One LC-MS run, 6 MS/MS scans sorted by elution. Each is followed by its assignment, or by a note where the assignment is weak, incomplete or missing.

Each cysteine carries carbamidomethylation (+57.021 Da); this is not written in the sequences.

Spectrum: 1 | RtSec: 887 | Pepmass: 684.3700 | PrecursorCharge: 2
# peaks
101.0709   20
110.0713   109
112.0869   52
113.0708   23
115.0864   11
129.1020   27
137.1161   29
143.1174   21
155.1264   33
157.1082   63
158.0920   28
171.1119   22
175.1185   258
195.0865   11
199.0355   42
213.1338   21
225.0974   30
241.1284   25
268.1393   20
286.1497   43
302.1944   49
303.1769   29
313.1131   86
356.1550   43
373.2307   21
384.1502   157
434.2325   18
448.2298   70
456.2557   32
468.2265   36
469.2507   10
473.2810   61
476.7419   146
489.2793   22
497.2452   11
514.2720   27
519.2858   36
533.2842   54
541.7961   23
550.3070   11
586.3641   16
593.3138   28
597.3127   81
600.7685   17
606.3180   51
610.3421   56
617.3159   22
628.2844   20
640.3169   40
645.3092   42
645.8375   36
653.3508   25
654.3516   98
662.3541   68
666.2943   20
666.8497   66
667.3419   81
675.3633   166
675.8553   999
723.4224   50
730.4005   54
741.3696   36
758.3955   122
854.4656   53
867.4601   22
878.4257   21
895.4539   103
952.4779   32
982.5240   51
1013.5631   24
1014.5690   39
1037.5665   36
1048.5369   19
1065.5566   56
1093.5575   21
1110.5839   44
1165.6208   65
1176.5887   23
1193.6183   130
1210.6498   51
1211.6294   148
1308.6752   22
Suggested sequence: RTQQMLHGLQR
Probability correct: 99%
Modifications: none | Explained intensity: 74% | Protein: Double-strand-break repair protein rad21 homolog (RAD21, O60216) | Neutral mass: 1366.725 Da | Order not shown by the fragments: none
Marked peaks: 175.1185 y1 +R, 303.1769 y2 +Q, 473.2810 y4 +GL, 610.3421 y5 +H, 723.4224 y6 +L, 854.4656 y7 +M, 982.5240 y8 +Q, 1110.5839 y9 +Q, 1211.6294 y10 +T, 606.3180 y10++, 514.2720 b4, 645.3092 b5 +M, 758.3955 b6 +L, 895.4539 b7 +H, 448.2298 b7++, 952.4779 b8 +G, 476.7419 b8++, 1065.5566 b9 +L, 533.2842 b9++, 1193.6183 b10 +Q, 597.3127 b10++, 157.1082 y1-H2O, 158.0920 y1-NH3, 286.1497 y2-NH3, 456.2557 y4-NH3, 593.3138 y5-NH3, 1093.5575 y9-NH3, 241.1284 b2-NH3, 497.2452 b4-NH3, 628.2844 b5-NH3, 741.3696 b6-NH3, 878.4257 b7-NH3, 468.2265 b8-NH3++, 1048.5369 b9-NH3, 1176.5887 b10-NH3, 617.3159 a5, 730.4005 a6, 867.4601 a7, 1037.5665 a9, 1165.6208 a10, 675.3633 parent-H2O++, 675.8553 parent-NH3++, 143.1174 internal GL-CO, 171.1119 internal GL, 195.0865 internal HG, 101.0709 imm. Q, 110.0713 imm. H, 112.0869 imm. R-NH3

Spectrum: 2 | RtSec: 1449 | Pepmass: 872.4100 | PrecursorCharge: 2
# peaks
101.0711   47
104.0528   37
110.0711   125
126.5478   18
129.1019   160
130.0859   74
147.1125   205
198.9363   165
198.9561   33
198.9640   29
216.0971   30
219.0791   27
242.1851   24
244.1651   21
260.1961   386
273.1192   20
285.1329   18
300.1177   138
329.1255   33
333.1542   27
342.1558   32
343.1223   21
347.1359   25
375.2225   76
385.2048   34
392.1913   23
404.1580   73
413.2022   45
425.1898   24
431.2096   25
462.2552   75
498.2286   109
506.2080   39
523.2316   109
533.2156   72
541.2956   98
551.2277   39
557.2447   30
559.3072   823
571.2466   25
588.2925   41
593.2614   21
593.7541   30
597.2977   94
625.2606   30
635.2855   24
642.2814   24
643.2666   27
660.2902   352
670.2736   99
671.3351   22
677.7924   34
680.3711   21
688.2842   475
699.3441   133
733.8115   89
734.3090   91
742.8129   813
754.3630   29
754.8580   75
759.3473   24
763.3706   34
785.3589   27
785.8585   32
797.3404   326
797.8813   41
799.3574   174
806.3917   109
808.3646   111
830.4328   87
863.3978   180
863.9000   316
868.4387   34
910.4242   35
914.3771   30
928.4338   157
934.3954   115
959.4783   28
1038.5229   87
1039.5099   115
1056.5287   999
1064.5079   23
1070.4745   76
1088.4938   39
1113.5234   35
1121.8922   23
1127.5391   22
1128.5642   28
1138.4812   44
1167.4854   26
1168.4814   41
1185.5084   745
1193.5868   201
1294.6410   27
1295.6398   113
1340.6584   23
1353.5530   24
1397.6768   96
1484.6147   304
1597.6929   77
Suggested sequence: MSQGFHPERDPSDLK
Probability correct: 99%
Modifications: none | Explained intensity: 81% | Protein: Eukaryotic translation initiation factor 4 gamma 3 (EIF4G3, O43432) | Neutral mass: 1742.805 Da | Order not shown by the fragments: M1-S2
Marked peaks: 147.1125 y1 +K, 260.1961 y2 +L, 375.2225 y3 +D, 462.2552 y4 +S, 559.3072 y5 +P, 830.4328 y7 +RD, 959.4783 y8 +E, 1056.5287 y9 +P, 1193.5868 y10 +H, 597.2977 y10++, 1340.6584 y11 +F, 1397.6768 y12 +G, 699.3441 y12++, 763.3706 y13++ +Q, 219.0791 b2 +MS, 347.1359 b3 +Q, 404.1580 b4 +G, 551.2277 b5 +F, 688.2842 b6 +H, 914.3771 b8 +PE, 1070.4745 b9 +R, 1185.5084 b10 +D, 593.2614 b10++, 1484.6147 b13 +PSD, 742.8129 b13++, 1597.6929 b14 +L, 799.3574 b14++, 129.1019 y1-H2O, 130.0859 y1-NH3, 242.1851 y2-H2O, 541.2956 y5-H2O, 1038.5229 y9-H2O, 1039.5099 y9-NH3, 588.2925 y10-H2O++, 754.3630 y13-H2O++, 754.8580 y13-NH3++, 797.8813 y14-H2O++, 329.1255 b3-H2O, 533.2156 b5-H2O, 670.2736 b6-H2O, 1167.4854 b10-H2O, 1168.4814 b10-NH3, 733.8115 b13-H2O++, 523.2316 a5, 660.2902 a6, 863.3978 parent-H2O++, 863.9000 parent-NH3++, 216.0971 internal SQ, 273.1192 internal SQG, 285.1329 internal FH, 300.1177 internal DPS, 333.1542 internal QGF, 342.1558 internal GFH, 413.2022 internal PSDL, 498.2286 internal PERD, 101.0711 imm. Q, 104.0528 imm. M, 110.0711 imm. H, 734.3090 b13-H2O++ isotope

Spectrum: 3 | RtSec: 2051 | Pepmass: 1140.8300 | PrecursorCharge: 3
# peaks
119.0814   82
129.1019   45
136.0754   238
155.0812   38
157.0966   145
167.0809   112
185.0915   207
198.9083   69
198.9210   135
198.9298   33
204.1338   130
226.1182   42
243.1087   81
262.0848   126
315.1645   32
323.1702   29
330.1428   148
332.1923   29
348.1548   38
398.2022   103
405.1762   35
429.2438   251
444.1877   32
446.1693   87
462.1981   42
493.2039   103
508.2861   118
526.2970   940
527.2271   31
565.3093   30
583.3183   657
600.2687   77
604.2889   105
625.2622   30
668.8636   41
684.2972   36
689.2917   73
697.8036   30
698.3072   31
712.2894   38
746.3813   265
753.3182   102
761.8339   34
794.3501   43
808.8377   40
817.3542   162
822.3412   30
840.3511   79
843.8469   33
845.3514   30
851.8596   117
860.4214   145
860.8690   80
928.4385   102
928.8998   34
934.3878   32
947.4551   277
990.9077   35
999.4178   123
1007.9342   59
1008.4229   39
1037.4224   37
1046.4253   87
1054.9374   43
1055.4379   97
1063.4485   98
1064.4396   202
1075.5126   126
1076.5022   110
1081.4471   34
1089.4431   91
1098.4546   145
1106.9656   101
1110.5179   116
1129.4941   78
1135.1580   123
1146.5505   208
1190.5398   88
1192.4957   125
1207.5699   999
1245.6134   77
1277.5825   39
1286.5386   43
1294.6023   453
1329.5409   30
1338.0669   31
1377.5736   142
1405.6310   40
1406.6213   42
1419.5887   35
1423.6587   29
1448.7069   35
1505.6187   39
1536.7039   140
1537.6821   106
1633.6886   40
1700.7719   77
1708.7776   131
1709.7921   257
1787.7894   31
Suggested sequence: PSYGSGYQSHQGQQQSYNQ[+0.9840]SPYSNYGPPQGK
Probability correct: 55%
Other contenders: PSYGSGYQSHQGQQQSYNQSPYSNYGPPQGK selected as M+1, 40%
Protein: Interleukin enhancer-binding factor 3 (ILF3, Q12906) | Neutral mass: 3419.468 Da
Marked peaks for the leading candidate: 204.1338 y2 +GK, 332.1923 y3 +Q, 429.2438 y4 +P, 526.2970 y5 +P, 583.3183 y6 +G, 746.3813 y7 +Y, 860.4214 y8 +N, 947.4551 y9 +S, 1110.5179 y10 +Y, 1207.5699 y11 +P, 604.2889 y11++, 1294.6023 y12 +S, 1423.6587 y13 +Q[+0.9840], 1537.6821 y14 +N, 1787.7894 y16 +SY, 185.0915 b2 +PS, 348.1548 b3 +Y, 405.1762 b4 +G, 712.2894 b7 +SGY, 840.3511 b8 +Q, 1064.4396 b10 +SH, 1192.4957 b11 +Q, 625.2622 b12++ +G, 1377.5736 b13 +Q, 689.2917 b13++, 753.3182 b14++ +Q, 1633.6886 b15 +Q, 817.3542 b15++, 860.8690 b16++ +S, 999.4178 b18++ +YN, 1419.5887 b25++, 129.1019 y1-H2O, 315.1645 y3-NH3, 1190.5398 y11-NH3, 1277.5825 y12-NH3, 1405.6310 y13-H2O, 1406.6213 y13-NH3, 167.0809 b2-H2O, 330.1428 b3-H2O, 822.3412 b8-H2O, 1046.4253 b10-H2O, 808.8377 b15-NH3++, 851.8596 b16-H2O++, 990.9077 b18-NH3++, 1054.9374 b19-H2O++, 1055.4379 b19-NH3++, 1098.4546 b20-H2O++, 1329.5409 b24-NH3++, 157.0966 a2, 684.2972 a7, 1135.1580 parent-NH3+++, 155.0812 internal GP, 226.1182 internal PQ, 323.1702 internal PPQ, 462.1981 internal PYSN, 493.2039 internal QSYN, 136.0754 imm. Y

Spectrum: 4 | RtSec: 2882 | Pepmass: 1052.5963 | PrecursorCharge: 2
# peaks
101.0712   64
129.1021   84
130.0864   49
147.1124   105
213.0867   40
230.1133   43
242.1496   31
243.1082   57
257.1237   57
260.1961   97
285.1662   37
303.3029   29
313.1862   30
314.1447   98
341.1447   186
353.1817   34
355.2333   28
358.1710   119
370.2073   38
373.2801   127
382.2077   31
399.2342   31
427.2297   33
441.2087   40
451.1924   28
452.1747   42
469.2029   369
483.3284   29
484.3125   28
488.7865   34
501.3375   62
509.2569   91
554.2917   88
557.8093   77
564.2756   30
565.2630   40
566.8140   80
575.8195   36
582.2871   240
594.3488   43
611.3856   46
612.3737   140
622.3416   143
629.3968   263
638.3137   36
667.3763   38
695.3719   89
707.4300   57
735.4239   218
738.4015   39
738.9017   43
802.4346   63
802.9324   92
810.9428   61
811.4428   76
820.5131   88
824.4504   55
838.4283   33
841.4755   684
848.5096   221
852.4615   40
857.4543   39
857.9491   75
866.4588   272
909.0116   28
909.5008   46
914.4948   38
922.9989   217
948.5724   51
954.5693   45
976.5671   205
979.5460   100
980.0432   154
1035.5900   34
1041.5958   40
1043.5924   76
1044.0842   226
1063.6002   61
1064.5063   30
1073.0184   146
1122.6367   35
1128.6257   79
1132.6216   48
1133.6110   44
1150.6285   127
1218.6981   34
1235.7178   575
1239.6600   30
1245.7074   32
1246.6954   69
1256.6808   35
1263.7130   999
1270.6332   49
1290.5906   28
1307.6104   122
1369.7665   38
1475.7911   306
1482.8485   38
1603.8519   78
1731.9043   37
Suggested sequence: RQSHLLLQSSIPDQQLLK
Probability correct: 99%
Modifications: none | Explained intensity: 82% | Protein: Shootin-1 (SHTN1, A0MZ66) | Neutral mass: 2103.178 Da | Order not shown by the fragments: R1-Q2, S3-H4, P12-D13
Marked peaks: 147.1124 y1 +K, 260.1961 y2 +L, 373.2801 y3 +L, 501.3375 y4 +Q, 629.3968 y5 +Q, 841.4755 y7 +PD, 1041.5958 y9 +SI, 1128.6257 y10 +S, 1256.6808 y11 +Q, 1369.7665 y12 +L, 1482.8485 y13 +L, 285.1662 b2 +RQ, 509.2569 b4 +SH, 622.3416 b5 +L, 735.4239 b6 +L, 848.5096 b7 +L, 976.5671 b8 +Q, 1063.6002 b9 +S, 1150.6285 b10 +S, 575.8195 b10++, 1263.7130 b11 +I, 1475.7911 b13 +PD, 738.4015 b13++, 1603.8519 b14 +Q, 802.4346 b14++, 1731.9043 b15 +Q, 866.4588 b15++, 922.9989 b16++ +L, 979.5460 b17++ +L, 129.1021 y1-H2O, 130.0864 y1-NH3, 483.3284 y4-H2O, 484.3125 y4-NH3, 612.3737 y5-NH3, 824.4504 y7-NH3, 1239.6600 y11-NH3, 1132.6216 b10-H2O, 1133.6110 b10-NH3, 566.8140 b10-H2O++, 1245.7074 b11-H2O, 1246.6954 b11-NH3, 857.4543 b15-H2O++, 857.9491 b15-NH3++, 914.4948 b16-NH3++, 594.3488 a5, 707.4300 a6, 820.5131 a7, 948.5724 a8, 1122.6367 a10, 1235.7178 a11, 1043.5924 parent-H2O++, 1044.0842 parent-NH3++, 213.0867 internal PD, 242.1496 internal LQ, 257.1237 internal QQ, 341.1447 internal PDQ, 355.2333 internal LLQ, 370.2073 internal QQL, 469.2029 internal PDQQ, 582.2871 internal PDQQL, 695.3719 internal PDQQLL, 101.0712 imm. Q, 738.9017 b13++ isotope, 802.9324 b14++ isotope, 980.0432 b17++ isotope

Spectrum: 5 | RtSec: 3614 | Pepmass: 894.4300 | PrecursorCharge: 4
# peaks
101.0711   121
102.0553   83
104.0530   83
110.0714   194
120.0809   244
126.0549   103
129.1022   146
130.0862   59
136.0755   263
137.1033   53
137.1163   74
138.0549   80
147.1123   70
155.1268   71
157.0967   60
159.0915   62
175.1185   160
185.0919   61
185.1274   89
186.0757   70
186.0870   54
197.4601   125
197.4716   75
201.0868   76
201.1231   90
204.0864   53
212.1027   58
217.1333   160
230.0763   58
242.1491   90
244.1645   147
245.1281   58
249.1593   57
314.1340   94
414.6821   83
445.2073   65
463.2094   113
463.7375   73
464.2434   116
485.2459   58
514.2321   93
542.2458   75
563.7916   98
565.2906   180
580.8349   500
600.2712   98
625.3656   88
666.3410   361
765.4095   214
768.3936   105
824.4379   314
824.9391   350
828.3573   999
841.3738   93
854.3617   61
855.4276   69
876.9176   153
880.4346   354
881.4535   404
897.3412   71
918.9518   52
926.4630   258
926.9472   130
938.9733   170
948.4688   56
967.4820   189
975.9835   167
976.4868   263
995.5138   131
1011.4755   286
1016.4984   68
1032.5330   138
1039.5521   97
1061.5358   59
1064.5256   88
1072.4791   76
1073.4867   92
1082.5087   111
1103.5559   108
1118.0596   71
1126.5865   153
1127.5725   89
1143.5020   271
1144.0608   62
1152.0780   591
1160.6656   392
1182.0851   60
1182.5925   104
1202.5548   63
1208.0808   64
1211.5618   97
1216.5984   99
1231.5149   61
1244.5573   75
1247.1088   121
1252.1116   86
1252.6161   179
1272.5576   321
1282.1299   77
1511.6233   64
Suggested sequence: [+42.0106]-AQSRDGGNPFAEPSELDNPFQDPAVIQHRPSR
Probability correct: 90%
Modifications: acetylation on the N-terminus | Explained intensity: 51% | Protein: Secretory carrier-associated membrane protein 3 (SCAMP3, O14828) | Neutral mass: 3573.691 Da | Order not shown by the fragments: A1-R4, G6-N8, S14-E15, P19-D22, P23-S31
Marked peaks: 175.1185 y1 +R, 1160.6656 y10, 580.8349 y10++, 824.4379 y14++, 881.4535 y15++ +N, 938.9733 y16++ +D, 995.5138 y17++ +L, 1103.5559 y19++ +SE, 1152.0780 y20++ +P, 768.3936 y20+++, 1216.5984 y21++ +E, 1252.1116 y22++ +A, 485.2459 b4, 600.2712 b5 +D, 828.3573 b8 +GGN, 414.6821 b8++, 463.2094 b9++ +P, 1072.4791 b10 +F, 1272.5576 b12 +AE, 1208.0808 y21-NH3++, 841.3738 b16-NH3++, 1244.5573 a12, 157.0967 internal PS-CO, 185.0919 internal PS, 201.0868 internal AE, 212.1027 internal NP, 217.1333 internal PF-CO, 230.0763 internal DN, 242.1491 internal IQ, 245.1281 internal PF, 314.1340 internal EPS, 445.2073 internal PFAE, 542.2458 internal PSELD, 101.0711 imm. Q, 102.0553 imm. E, 110.0714 imm. H, 120.0809 imm. F, 824.9391 y14++ isotope, 1073.4867 b10 isotope, 1252.6161 y22++ isotope

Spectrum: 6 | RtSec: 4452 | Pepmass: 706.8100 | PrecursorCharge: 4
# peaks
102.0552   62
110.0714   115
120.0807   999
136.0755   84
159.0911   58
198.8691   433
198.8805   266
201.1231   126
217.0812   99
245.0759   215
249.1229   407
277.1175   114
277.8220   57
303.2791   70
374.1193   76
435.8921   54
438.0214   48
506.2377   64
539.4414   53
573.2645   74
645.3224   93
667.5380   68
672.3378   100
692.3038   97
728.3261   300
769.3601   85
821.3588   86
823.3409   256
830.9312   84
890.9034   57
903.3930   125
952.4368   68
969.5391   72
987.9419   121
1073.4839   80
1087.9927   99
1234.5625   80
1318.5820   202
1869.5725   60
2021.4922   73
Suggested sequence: FEDEEAQAVYWHSSAHIMGEAMER selected as M+1
Probability correct: 90%
Modifications: none | Explained intensity: 62% | Protein: Threonine--tRNA ligase 1, cytoplasmic (TARS1, P26639) | Neutral mass: 2823.211 Da (M+1 peak) | Order not shown by the fragments: F1-E2, D3-Q7, V9-Y10, S13-A15, H16-I17, G19-E20, A21-R24
Marked peaks: 506.2377 y4, 692.3038 y6 +GE, 823.3409 y7 +M, 1073.4839 y9 +HI, 1318.5820 y12 +SSA, 728.3261 y13++ +H, 821.3588 y14++ +W, 952.4368 y16++ +VY, 987.9419 y17++ +A, 277.1175 b2 +FE, 249.1229 a2, 217.0812 internal ED-CO, 245.0759 internal ED, 374.1193 internal EDE, 102.0552 imm. E, 110.0714 imm. H, 120.0807 imm. F, 136.0755 imm. Y, 159.0911 imm. W

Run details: The sample was sourced from Homo sapiens. Experimental condition: strain: HEK293; material: cells; extract: total proteome; method: SILAC labelling; fraction: 01. Enzymatic digestion was performed using trypsin. The data were collected using HCD fragmentation.